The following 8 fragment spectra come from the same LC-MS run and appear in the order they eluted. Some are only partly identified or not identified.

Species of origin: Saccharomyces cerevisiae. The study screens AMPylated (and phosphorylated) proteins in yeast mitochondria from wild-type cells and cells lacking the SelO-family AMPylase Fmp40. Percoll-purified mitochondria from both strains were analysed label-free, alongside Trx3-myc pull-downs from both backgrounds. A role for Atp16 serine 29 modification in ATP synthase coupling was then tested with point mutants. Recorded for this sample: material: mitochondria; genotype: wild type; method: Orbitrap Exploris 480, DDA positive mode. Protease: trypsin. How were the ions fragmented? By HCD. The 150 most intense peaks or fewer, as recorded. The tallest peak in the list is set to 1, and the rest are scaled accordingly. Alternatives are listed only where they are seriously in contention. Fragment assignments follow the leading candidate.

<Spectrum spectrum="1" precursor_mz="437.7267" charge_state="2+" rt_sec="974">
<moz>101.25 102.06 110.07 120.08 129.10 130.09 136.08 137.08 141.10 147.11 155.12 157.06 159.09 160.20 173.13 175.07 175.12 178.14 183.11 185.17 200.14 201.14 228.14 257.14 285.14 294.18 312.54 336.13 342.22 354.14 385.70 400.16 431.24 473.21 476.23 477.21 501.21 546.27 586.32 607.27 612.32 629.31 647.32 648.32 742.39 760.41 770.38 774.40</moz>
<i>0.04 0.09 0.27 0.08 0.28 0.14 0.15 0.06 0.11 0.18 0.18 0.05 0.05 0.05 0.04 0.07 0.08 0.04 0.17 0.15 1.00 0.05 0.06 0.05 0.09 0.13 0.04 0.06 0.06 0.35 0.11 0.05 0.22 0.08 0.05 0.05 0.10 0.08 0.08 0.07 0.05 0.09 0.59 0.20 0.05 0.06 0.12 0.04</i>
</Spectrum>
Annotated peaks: 147.11 = y1 +K; 294.18 = y2 +F; 431.24 = y3 +H; 546.27 = y4 +D; 647.32 = y5 +T; 760.41 = y6 +I; 228.14 = b2 +NI; 129.10 = y1-H2O; 130.09 = y1-NH3; 629.31 = y5-H2O; 742.39 = y6-H2O; 200.14 = a2; 257.14 = HF-CO internal; 285.14 = HF internal; 336.13 = TDH-H2O internal; 354.14 = TDH internal; 501.21 = TDHF internal; 110.07 = imm. H; 120.08 = imm. F; 201.14 = a2 isotope; 648.32 = y5 isotope
Peptide candidates: {"NITDHFK": "high, 99%"}

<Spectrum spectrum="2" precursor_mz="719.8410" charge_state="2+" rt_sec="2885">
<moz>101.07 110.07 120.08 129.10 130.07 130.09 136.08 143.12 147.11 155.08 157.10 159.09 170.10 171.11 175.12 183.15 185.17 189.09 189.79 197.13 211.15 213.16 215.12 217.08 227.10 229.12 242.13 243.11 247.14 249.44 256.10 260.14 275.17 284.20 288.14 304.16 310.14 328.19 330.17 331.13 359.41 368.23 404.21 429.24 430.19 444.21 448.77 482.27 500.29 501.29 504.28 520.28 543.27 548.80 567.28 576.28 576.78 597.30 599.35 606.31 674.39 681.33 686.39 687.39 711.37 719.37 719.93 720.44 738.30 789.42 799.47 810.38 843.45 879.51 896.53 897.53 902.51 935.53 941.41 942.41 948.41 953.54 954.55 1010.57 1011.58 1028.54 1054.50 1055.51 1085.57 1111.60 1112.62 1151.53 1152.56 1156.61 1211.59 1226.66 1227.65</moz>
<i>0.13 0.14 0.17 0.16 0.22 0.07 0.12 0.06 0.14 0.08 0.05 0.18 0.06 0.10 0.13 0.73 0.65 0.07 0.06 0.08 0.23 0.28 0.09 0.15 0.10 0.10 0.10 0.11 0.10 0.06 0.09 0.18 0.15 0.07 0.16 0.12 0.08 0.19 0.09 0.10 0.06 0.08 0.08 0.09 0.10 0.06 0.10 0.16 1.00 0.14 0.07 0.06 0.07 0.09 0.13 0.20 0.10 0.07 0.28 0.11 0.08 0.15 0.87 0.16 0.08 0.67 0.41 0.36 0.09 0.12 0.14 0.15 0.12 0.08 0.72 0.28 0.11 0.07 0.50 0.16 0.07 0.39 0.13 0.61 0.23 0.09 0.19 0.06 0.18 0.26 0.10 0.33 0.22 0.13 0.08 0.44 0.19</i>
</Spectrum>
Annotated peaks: 147.11 = y1 +K; 275.17 = y3 +AG; 404.21 = y4 +E; 567.28 = y5 +Y; 681.33 = y6 +N; 810.38 = y7 +E; 941.41 = y8 +M; 1054.50 = y9 +I; 1151.53 = y10 +P; 576.28 = y10 2+; 288.14 = b2 +WT; 129.10 = y1-H2O; 130.09 = y1-NH3; 260.14 = a2; 136.08 = imm. Y; 159.09 = imm. W; 576.78 = y10 2+ isotope; 942.41 = y8 isotope
Peptide candidates: {"WTPIMENYEAGK": "high, 99%"}

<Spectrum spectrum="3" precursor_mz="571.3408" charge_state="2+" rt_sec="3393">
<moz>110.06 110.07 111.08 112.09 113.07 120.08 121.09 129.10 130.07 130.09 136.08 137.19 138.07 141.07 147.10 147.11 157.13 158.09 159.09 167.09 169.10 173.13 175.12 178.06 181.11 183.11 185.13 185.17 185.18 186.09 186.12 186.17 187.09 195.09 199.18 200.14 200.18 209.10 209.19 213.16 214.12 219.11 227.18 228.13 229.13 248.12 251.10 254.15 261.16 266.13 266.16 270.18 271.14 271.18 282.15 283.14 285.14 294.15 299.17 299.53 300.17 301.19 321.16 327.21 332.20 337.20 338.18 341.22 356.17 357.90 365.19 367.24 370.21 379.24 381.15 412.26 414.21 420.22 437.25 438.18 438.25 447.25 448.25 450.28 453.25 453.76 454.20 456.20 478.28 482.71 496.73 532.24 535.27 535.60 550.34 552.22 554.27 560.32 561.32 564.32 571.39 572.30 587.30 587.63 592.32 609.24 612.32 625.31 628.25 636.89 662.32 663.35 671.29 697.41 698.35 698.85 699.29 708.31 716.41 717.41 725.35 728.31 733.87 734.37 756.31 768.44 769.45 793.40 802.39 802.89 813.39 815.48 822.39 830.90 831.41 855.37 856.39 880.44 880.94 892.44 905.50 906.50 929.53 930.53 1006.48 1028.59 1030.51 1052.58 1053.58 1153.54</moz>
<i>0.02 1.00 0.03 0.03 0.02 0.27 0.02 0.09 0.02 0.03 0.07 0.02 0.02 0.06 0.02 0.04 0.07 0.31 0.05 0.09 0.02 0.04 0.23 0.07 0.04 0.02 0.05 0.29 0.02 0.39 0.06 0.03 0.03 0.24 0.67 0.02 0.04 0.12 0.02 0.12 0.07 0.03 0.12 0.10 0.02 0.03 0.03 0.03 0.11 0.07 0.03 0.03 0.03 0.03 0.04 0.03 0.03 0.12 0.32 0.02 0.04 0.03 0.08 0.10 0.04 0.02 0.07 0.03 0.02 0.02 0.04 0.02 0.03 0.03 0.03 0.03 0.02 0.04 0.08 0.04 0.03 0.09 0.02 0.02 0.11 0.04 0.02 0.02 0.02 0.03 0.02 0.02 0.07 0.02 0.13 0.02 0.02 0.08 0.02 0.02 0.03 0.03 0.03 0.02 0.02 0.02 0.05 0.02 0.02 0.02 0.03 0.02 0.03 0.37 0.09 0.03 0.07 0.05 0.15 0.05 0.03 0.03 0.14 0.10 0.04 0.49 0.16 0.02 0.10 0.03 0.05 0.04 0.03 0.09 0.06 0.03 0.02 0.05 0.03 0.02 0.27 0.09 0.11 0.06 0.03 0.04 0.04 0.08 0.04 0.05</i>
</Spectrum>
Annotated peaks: 147.11 = y1 +K; 261.16 = y2 +N; 560.32 = y4 +LW; 716.41 = y6 +GV; 815.48 = y7 +V; 929.53 = y8 +N; 1028.59 = y9 +V; 213.16 = b2 +IV; 327.21 = b3 +N; 129.10 = y1-H2O; 130.09 = y1-NH3; 185.17 = a2; 159.09 = imm. W; 561.32 = y4 isotope; 717.41 = y6 isotope; 930.53 = y8 isotope
Peptide candidates: {"IVNVGVLWNK": "fairly high, 90%"}
Probably mixed in: LINAIVGHAGDGNFHAFIVYR (4+), giving 175.12 = y1; 227.18 = b2; 338.18 = y2; 341.22 = b3; 412.26 = b4; 437.25 = y3; 550.34 = y4; 697.41 = y5; 768.44 = y6; 905.50 = y7

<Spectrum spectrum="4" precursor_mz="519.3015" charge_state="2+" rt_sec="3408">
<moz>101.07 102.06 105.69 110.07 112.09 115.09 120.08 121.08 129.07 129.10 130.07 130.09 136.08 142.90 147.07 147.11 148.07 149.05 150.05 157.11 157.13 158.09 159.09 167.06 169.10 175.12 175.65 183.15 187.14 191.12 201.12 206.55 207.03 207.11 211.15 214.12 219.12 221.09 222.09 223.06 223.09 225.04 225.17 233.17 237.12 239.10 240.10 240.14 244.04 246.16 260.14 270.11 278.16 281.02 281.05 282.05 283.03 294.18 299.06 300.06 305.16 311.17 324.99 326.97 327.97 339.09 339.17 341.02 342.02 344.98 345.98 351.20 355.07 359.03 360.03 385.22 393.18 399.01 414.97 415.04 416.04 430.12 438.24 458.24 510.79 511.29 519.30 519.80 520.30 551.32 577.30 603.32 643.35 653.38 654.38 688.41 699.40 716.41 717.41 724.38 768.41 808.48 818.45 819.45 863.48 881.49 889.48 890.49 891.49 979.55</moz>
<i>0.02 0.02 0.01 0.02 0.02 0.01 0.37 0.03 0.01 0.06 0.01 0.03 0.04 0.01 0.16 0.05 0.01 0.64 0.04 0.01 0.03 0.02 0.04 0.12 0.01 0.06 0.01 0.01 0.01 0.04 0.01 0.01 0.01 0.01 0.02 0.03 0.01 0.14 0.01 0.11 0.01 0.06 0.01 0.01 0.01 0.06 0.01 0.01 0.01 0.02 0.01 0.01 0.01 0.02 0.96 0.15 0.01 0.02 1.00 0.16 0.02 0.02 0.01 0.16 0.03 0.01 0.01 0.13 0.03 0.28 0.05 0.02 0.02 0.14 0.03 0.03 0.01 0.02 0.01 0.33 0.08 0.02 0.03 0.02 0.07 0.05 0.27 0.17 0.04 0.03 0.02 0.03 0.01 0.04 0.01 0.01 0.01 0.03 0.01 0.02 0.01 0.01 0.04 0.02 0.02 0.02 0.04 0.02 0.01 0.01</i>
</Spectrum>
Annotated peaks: 175.12 = y1 +R; 653.38 = y5; 768.41 = y6 +D; 881.49 = y7 +L; 385.22 = b3 +RLD; 603.32 = b5 +FA; 716.41 = b6 +L; 863.48 = b7 +F; 157.11 = y1-H2O; 158.09 = y1-NH3; 305.16 = y2-NH3; 510.79 = precursor-NH3 2+; 519.30 = precursor 2+; 112.09 = imm. R-NH3; 120.08 = imm. F; 121.08 = imm. F isotope; 511.29 = precursor-NH3 2+ isotope; 519.80 = precursor 2+ isotope; 520.30 = precursor 2+ 2nd isotope; 654.38 = y5 isotope
Peptide candidates: {"RLDFALFR": "fairly high, 90%"}

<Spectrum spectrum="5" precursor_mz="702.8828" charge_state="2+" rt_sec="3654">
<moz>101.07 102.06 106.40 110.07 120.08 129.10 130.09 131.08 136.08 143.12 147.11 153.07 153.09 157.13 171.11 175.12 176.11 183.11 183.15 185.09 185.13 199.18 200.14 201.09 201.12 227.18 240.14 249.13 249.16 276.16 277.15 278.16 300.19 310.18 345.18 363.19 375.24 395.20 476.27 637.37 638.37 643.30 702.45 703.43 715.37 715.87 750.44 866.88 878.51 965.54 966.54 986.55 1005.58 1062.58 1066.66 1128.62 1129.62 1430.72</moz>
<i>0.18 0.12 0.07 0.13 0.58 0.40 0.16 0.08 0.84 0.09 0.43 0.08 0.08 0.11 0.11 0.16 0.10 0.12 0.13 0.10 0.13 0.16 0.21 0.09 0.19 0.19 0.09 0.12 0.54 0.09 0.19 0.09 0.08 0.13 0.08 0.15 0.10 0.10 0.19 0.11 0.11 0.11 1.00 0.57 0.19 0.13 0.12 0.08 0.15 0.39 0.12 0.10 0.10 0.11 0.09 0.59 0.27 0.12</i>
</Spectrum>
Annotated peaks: 175.12 = y1 +R; 375.24 = y3 +LS; 637.37 = y5 +YV; 750.44 = y6 +L; 878.51 = y7 +Q; 965.54 = y8 +S; 1128.62 = y9 +Y; 277.15 = b2 +YI; 310.18 = y5-H2O 2+; 249.16 = a2; 101.07 = imm. Q; 136.08 = imm. Y; 966.54 = y8 isotope; 1129.62 = y9 isotope
Peptide candidates: {"YIYSQLYVLSR": "high, 99%"}

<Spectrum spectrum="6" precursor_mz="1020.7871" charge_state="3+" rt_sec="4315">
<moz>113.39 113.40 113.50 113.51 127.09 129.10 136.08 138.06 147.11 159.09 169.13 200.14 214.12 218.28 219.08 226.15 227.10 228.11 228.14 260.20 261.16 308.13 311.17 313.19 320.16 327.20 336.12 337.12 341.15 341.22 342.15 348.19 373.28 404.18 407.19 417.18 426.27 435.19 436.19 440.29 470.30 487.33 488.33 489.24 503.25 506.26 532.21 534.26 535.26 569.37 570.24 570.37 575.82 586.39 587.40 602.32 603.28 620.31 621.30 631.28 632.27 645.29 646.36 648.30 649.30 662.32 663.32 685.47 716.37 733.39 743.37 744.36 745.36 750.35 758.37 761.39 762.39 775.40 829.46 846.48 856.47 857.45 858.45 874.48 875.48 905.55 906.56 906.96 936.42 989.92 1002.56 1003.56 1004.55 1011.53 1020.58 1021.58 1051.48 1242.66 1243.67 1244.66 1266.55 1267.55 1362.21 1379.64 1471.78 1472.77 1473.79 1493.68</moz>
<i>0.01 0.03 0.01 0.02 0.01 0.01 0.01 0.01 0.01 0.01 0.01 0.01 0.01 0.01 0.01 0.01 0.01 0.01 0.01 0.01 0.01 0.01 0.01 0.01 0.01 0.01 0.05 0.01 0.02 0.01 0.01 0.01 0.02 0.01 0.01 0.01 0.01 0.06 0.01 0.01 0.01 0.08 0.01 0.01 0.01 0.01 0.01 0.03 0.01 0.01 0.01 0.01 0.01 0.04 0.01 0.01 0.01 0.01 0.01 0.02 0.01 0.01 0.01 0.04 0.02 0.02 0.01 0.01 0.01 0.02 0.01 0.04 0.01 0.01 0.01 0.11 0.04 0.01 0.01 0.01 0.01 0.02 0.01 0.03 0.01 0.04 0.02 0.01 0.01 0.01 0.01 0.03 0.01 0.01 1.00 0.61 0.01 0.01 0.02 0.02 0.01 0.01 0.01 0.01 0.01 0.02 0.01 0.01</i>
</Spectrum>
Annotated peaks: 147.11 = y1 +K; 261.16 = y2 +N; 348.19 = y3 +S; 534.26 = y4 +W; 621.30 = y5 +S; 750.35 = y6 +E; 936.42 = y7 +W; 1266.55 = y10 +SEN; 1379.64 = y11 +L; 1493.68 = y12 +N; 219.08 = b2 +AM(ox); 129.10 = y1-H2O; 603.28 = y5-H2O; 136.08 = imm. Y; 159.09 = imm. W; 1267.55 = y10 isotope
Peptide candidates: {"AM(ox)VTQYGMSDDVGPVNLSENWESWSNK": "medium, 80%", "AMVTQYGM(ox)SDDVGPVNLSENWESWSNK": "very low, 10%"}
The fragments leave the site open.

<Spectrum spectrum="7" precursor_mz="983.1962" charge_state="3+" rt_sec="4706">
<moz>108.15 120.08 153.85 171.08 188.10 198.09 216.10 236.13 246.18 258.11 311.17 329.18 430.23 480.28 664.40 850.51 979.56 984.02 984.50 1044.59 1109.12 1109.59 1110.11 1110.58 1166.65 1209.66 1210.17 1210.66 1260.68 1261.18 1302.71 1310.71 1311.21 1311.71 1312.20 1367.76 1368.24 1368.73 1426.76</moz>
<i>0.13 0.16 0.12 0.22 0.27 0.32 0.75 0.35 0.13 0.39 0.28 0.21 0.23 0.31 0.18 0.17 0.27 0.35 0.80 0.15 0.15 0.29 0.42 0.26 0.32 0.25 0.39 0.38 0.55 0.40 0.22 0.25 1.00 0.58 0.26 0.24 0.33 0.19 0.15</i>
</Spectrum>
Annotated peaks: 246.18 = y2 +VK; 480.28 = y4 +SF; 664.40 = y6 +AI; 850.51 = y8 +SV; 216.10 = b2 +NT; 329.18 = b3 +L; 430.23 = b4 +T; 198.09 = b2-H2O; 311.17 = b3-H2O; 188.10 = a2; 120.08 = imm. F
Peptide candidates: {"NTLTTSIMEQRPDAVVNVQSVAISFVK": "fairly high, 90%"}

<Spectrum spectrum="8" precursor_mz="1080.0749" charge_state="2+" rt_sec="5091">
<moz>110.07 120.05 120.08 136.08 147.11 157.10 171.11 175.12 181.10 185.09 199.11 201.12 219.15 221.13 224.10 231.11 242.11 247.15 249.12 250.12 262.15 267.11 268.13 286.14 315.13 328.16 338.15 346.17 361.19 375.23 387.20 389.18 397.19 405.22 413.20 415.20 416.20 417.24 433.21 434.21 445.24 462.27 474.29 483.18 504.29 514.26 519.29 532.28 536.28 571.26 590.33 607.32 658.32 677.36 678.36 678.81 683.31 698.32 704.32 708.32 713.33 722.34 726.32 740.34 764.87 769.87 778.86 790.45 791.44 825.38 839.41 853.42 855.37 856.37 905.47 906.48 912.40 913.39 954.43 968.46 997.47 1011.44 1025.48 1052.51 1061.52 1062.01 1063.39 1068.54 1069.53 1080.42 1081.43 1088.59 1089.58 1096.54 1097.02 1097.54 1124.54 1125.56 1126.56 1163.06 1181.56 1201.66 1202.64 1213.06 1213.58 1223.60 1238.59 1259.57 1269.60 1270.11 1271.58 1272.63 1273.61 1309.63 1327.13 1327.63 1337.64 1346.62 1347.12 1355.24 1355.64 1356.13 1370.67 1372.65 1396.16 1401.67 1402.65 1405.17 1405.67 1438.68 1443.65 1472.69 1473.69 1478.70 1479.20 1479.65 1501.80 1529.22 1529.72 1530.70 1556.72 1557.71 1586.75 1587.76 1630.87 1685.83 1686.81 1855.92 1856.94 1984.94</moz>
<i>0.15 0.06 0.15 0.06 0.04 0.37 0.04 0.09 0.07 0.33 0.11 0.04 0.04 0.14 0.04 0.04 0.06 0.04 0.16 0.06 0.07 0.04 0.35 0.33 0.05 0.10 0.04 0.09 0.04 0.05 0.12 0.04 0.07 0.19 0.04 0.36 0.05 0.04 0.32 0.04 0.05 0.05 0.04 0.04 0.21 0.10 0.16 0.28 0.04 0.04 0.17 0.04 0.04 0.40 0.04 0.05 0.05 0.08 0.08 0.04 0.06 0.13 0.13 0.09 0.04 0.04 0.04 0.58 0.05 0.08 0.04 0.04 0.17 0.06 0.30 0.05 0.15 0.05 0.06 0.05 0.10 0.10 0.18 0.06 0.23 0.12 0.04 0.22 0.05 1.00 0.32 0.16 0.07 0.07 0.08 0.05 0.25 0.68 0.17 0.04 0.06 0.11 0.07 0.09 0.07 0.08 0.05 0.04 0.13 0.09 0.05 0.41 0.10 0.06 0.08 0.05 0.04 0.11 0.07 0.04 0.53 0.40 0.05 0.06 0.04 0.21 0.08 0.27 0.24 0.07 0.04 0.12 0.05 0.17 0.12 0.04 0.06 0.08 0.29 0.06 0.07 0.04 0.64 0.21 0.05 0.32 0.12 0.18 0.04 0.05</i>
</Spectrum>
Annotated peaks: 147.11 = y1 +K; 474.29 = y4 +DVL; 1088.59 = y10; 1201.66 = y11 +I; 1501.80 = y14 +SNV; 201.12 = b2 +VT; 1372.65 = b14; 1685.83 = b17 +SLL; 536.28 = y10-NH3 2+; 1355.64 = b14-NH3
Peptide candidates: {"VTLTDGASNVIGEDSLLDVLK": "fairly high, 90%"}